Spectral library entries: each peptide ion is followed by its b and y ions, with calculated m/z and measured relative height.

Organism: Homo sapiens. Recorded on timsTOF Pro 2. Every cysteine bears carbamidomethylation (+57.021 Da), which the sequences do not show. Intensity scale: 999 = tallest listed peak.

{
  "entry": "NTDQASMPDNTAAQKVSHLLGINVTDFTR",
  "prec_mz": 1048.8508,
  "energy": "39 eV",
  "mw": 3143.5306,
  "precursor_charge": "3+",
  "m_z": [331.125,423.235,459.183,530.221,538.262,617.253,639.310,693.380,736.896,748.293,948.929,1005.471,1074.416,1093.090,1135.611,1147.066,1150.603,1199.130,1248.695,1308.166,1343.684],
  "I": [479,250,645,759,104,468,114,999,343,229,437,562,312,437,250,375,239,624,281,926,468],
  "ion": ["b3","y3","b4","b5","y4","b6","y5","y12++","y13++","b7","b18++","b19++","b10","y20++","y10","b22++","y21++","y22++","y11","y24++","y25++"]
}

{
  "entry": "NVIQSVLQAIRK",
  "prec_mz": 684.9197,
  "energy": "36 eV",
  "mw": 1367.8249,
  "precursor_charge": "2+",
  "m_z": [303.214,327.203,416.298,487.335,615.394,728.478,827.546,914.578,1042.637,1155.721,1222.727],
  "I": [796,204,444,222,999,629,389,759,999,703,389],
  "ion": ["y2","b3","y3","y4","y5","y6","y7","y8","y9","y10","b11"]
}

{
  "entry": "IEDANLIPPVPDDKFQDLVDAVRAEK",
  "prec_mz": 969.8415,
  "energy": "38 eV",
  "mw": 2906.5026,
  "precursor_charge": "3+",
  "m_z": [243.134,358.161,543.241,656.325,673.399,769.409,887.495,1070.058,1126.600,1183.142,1240.163],
  "I": [859,562,578,187,203,172,156,999,406,375,359],
  "ion": ["b2","b3","b5","b6","y6","b7","y8","y19++","y20++","y21++","y22++"]
}

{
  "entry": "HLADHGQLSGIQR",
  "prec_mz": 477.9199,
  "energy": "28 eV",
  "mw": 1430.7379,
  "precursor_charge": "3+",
  "m_z": [251.150,287.640,303.178,380.180,416.262,436.722,437.214,473.283,498.273,555.786,560.315,574.273,591.305,631.295,647.847,673.399,759.353,801.458,858.479,995.538,1110.565],
  "I": [107,518,616,669,196,205,981,259,535,232,633,259,348,366,196,999,205,535,348,205,259],
  "ion": ["b2","b5++","y2","b7++","y3","b8++","b4","y4","y9++","y10++","y5","b5","y11++","b6","y12++","y6","b7","y7","y8","y9","y10"]
}

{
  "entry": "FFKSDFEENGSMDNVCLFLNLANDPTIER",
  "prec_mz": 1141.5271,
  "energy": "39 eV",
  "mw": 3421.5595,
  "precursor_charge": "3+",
  "m_z": [304.162,518.293,615.346,625.298,730.373,838.427,844.416,901.409,915.453,1028.537,1030.452,1141.001,1142.580,1144.495,1198.022,1254.564,1261.586,1288.548,1402.733,1404.618,1515.817,1624.731],
  "I": [666,533,999,453,453,360,413,280,413,346,493,386,866,320,133,346,306,346,320,133,133,306],
  "ion": ["y2","y4","y5","b5","y6","y14++","y7","b7","y8","y9","b8","b19++","y10","b9","b20++","b21++","y22++","b11","y12","b24++","y13","b28++"]
}

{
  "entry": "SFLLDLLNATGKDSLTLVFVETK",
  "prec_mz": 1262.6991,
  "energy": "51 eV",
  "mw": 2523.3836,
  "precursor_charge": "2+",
  "m_z": [377.203,476.271,689.387,722.408,835.492],
  "I": [999,741,774,741,644],
  "ion": ["y3","y4","b6","y6","y7"]
}

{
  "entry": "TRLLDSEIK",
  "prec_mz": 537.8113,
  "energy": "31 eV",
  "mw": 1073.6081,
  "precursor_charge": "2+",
  "m_z": [260.197,476.271,484.324,599.351,686.383,815.426,817.467,928.510],
  "I": [948,203,356,677,508,593,440,999],
  "ion": ["y2","y4","b4","b5","b6","b7","y7","b8"]
}

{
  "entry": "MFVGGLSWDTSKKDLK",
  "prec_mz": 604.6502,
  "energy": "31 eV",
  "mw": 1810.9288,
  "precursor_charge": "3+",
  "m_z": [260.197,279.116,375.224,492.228,503.319,560.803,604.320,605.312,631.414,655.316,660.862,689.372,692.344,717.883,718.446,719.363,767.417,819.493,934.520,1120.600,1207.632,1309.625],
  "I": [357,297,274,500,119,274,999,262,131,380,523,630,392,738,119,523,285,547,321,262,606,274],
  "ion": ["y2","b2","y3","b5","y4","y9++","y10++","b6","y5","b12++","y11++","y12++","b7","y13++","y6","b13++","y14++","y7","y8","y9","y10","b12"]
}